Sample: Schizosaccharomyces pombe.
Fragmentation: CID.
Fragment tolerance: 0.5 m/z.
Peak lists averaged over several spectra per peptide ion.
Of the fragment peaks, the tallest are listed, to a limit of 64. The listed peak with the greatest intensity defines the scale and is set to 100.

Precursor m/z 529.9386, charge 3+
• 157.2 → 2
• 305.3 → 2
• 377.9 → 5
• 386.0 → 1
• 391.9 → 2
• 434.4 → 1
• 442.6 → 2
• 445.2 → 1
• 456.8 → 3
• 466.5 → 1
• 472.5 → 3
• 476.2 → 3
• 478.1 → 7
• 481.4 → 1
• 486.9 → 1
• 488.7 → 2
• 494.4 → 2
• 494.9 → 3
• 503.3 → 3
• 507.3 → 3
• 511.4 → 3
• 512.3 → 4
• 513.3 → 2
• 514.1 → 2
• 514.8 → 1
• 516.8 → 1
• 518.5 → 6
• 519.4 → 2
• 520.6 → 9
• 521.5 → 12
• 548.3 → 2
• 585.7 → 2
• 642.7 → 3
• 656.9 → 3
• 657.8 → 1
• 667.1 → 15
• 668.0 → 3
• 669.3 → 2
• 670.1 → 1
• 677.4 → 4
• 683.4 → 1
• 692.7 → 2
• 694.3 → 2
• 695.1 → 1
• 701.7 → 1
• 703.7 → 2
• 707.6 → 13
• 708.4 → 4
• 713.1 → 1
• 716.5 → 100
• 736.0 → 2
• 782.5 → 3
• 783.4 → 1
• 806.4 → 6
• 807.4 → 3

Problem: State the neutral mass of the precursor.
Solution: A neutral mass of 1586.794 Da follows from (m/z − 1.00728) × 3.

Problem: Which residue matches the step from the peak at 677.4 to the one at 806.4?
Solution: The step is 129.0; glutamate (E) has residue mass 129.0 and matches it.

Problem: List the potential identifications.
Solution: GVVYHLLEENETGK (confidence 99%)

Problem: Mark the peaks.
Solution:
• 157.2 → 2 ?
• 305.3 → 2 ?
• 377.9 → 5 ?
• 386.0 → 1 ?
• 391.9 → 2 b_7++
• 434.4 → 1 ?
• 442.6 → 2 ?
• 445.2 → 1 ?
• 456.8 → 3 ?
• 466.5 → 1 ?
• 472.5 → 3 ?
• 476.2 → 3 ?
• 478.1 → 7 ?
• 481.4 → 1 ?
• 486.9 → 1 ?
• 488.7 → 2 ?
• 494.4 → 2 ?
• 494.9 → 3 ?
• 503.3 → 3 ?
• 507.3 → 3 ?
• 511.4 → 3 ?
• 512.3 → 4 ?
• 513.3 → 2 ?
• 514.1 → 2 ?
• 514.8 → 1 ?
• 516.8 → 1 ?
• 518.5 → 6 ?
• 519.4 → 2 ?
• 520.6 → 9 b_9++
• 521.5 → 12 ?
• 548.3 → 2 y_5
• 585.7 → 2 ?
• 642.7 → 3 ?
• 656.9 → 3 ?
• 657.8 → 1 ?
• 667.1 → 15 y_11++
• 668.0 → 3 ?
• 669.3 → 2 ?
• 670.1 → 1 ?
• 677.4 → 4 y_6
• 683.4 → 1 ?
• 692.7 → 2 ?
• 694.3 → 2 ?
• 695.1 → 1 ?
• 701.7 → 1 ?
• 703.7 → 2 ?
• 707.6 → 13 y_12-H2O++
• 708.4 → 4 ?
• 713.1 → 1 ?
• 716.5 → 100 y_12++
• 736.0 → 2 ?
• 782.5 → 3 b_7
• 783.4 → 1 b_7 isotope
• 806.4 → 6 y_7
• 807.4 → 3 y_7 isotope

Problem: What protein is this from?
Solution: Transcription elongation factor spt6 (spt6, Q09915), residues 971 to 984.